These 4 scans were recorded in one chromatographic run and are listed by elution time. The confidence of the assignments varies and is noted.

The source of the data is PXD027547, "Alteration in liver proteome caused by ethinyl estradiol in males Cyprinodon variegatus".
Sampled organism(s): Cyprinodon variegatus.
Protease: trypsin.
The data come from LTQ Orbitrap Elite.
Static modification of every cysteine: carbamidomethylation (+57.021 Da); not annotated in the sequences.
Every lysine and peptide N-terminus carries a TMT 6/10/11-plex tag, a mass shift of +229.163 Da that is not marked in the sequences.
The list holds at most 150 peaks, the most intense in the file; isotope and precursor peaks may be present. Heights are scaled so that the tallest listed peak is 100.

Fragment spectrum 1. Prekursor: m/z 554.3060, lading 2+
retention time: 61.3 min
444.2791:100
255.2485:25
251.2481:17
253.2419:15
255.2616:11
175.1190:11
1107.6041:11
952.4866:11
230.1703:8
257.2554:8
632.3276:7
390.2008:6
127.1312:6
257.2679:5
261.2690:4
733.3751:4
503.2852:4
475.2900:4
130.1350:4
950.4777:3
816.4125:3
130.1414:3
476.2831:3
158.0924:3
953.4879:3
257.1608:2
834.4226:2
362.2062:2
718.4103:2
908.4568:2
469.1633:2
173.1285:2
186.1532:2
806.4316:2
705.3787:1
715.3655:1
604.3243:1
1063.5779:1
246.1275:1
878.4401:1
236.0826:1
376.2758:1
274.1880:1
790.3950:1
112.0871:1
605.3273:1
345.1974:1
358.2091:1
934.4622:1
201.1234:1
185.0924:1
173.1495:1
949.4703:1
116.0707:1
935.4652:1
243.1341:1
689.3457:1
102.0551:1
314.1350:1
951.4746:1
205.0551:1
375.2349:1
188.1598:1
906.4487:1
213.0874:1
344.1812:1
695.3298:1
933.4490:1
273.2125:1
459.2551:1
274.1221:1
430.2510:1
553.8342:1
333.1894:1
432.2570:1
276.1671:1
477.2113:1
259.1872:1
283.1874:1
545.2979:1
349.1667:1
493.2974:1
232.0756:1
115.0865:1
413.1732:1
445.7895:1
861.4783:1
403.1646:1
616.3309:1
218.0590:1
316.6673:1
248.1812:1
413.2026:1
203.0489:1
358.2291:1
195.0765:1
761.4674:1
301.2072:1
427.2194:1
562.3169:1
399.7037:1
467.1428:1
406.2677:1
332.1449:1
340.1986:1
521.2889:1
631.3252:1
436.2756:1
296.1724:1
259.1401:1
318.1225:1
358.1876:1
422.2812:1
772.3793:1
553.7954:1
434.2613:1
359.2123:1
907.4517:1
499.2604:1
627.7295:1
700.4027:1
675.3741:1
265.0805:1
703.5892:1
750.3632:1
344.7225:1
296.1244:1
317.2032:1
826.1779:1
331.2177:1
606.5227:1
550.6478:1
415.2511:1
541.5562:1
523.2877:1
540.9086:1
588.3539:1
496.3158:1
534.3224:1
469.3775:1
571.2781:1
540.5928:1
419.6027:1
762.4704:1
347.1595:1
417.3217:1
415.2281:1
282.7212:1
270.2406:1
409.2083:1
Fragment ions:
  175.1190 y1 +R
  274.1880 y2 +V
  375.2349 y3 +T
  476.2831 y4 +T
  718.4103 y6 +IE
  390.2008 b1 +C
  503.2852 b2 +I
  632.3276 b3 +E
  733.3751 b4 +T
  834.4226 b5 +T
  158.0924 y1-NH3
  257.1608 y2-NH3
  358.2091 y3-NH3
  459.2551 y4-NH3
  700.4027 y6-H2O
  715.3655 b4-H2O
  816.4125 b5-H2O
  362.2062 a1
  475.2900 a2
  705.3787 a4
  806.4316 a5
  545.2979 parent-H2O(2+)
  1107.6041 parent
  102.0551 Imm-E
  112.0871 Imm-R-NH3
  230.1703 intact tag
  127.1312 tag reporter
  130.1350 tag reporter
  130.1414 tag reporter
  359.2123 y3-NH3 isotope
First choice: CIETTVR
Probability correct: 0.90

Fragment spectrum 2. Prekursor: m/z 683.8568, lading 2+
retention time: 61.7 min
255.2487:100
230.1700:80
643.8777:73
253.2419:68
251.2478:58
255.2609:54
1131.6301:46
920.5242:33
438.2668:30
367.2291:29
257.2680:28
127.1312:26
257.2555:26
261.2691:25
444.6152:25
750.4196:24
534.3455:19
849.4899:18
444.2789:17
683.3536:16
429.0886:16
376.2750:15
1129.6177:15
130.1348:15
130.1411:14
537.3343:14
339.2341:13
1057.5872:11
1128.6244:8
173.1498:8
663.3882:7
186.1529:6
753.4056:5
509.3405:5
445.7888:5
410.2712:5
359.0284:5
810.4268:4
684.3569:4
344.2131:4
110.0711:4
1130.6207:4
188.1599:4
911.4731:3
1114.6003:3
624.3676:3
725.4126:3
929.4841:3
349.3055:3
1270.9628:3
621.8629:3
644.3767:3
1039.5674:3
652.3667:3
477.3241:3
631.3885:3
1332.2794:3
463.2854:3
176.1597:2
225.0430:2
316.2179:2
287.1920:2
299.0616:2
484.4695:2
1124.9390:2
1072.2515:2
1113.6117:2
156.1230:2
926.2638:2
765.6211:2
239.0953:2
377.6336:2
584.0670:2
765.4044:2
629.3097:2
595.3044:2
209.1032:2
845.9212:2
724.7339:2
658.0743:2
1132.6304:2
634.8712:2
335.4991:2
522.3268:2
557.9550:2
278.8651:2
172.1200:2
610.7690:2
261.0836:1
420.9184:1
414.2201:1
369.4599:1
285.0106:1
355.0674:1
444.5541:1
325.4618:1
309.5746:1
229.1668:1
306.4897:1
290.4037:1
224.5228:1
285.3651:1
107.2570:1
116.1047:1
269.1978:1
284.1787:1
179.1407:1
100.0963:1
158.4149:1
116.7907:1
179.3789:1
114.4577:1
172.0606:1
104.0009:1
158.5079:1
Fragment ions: none made
First choice: no reliable match

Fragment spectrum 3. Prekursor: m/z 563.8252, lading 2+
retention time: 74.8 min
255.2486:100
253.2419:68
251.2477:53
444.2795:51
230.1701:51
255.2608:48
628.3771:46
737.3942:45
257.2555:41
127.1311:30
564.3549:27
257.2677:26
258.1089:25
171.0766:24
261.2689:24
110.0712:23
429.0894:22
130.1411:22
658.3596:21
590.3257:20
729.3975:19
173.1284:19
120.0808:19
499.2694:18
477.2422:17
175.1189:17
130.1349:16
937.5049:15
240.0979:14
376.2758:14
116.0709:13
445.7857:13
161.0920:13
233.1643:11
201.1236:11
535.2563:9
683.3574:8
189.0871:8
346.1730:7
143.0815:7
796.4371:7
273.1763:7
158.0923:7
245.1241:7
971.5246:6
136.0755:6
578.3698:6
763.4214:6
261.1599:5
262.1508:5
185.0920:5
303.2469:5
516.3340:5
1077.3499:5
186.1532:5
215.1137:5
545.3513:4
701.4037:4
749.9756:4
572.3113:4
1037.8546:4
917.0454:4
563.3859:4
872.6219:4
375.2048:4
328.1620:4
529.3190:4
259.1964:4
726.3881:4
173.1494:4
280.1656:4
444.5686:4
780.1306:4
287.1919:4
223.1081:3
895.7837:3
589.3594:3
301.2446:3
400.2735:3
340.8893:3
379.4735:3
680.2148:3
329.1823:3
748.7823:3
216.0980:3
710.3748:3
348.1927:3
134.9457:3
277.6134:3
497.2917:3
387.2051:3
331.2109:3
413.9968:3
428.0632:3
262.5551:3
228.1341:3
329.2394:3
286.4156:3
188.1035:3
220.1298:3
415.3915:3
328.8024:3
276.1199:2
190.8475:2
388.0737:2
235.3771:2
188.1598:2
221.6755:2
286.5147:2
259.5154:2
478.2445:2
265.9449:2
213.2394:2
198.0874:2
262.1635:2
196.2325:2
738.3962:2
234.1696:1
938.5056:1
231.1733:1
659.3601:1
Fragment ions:
  175.1189 y1 +R
  331.2109 y3 +VG
  628.3771 y6 +PSL
  287.1919 b1 +G
  499.2694 b3 +PD
  683.3574 b5 +PS
  796.4371 b6 +L
  158.0923 y1-NH3
  215.1137 y2-NH3
  259.1964 a1
  230.1701 intact tag
  127.1311 tag reporter
  130.1349 tag reporter
  130.1411 tag reporter
  231.1733 intact tag isotope
First choice: GPDPSLVGR
Probability correct: 0.45
Other contenders: something else (confidence 0.55)

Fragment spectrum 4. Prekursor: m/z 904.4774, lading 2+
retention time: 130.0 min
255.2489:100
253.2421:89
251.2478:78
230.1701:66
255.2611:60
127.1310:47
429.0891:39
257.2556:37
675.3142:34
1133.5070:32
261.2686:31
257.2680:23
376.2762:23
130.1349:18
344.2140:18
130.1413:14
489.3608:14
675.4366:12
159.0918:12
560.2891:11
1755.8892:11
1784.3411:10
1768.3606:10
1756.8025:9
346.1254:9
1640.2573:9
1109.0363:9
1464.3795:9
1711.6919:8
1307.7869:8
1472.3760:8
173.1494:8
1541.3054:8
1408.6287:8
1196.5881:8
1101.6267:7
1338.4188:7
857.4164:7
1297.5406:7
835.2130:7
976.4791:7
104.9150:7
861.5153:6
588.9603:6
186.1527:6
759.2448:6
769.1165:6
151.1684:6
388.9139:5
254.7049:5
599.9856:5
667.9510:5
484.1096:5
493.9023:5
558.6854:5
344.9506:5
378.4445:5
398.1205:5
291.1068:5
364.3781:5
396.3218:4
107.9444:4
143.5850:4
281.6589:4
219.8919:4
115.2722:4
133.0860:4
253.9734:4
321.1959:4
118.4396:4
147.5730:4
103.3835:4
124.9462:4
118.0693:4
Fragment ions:
  376.2762 y1 +K
  489.3608 y2 +L
  675.4366 y3 +W
  344.2140 b1 +N
  560.2891 b3 +TD
  675.3142 b4 +D
  1133.5070 b8
  857.4164 b6-H2O
  159.0918 Imm-W
  230.1701 intact tag
  127.1310 tag reporter
  130.1349 tag reporter
  130.1413 tag reporter
First choice: NTDDLSEEWLK
Probability correct: 0.85
Other contenders: something else (confidence 0.15)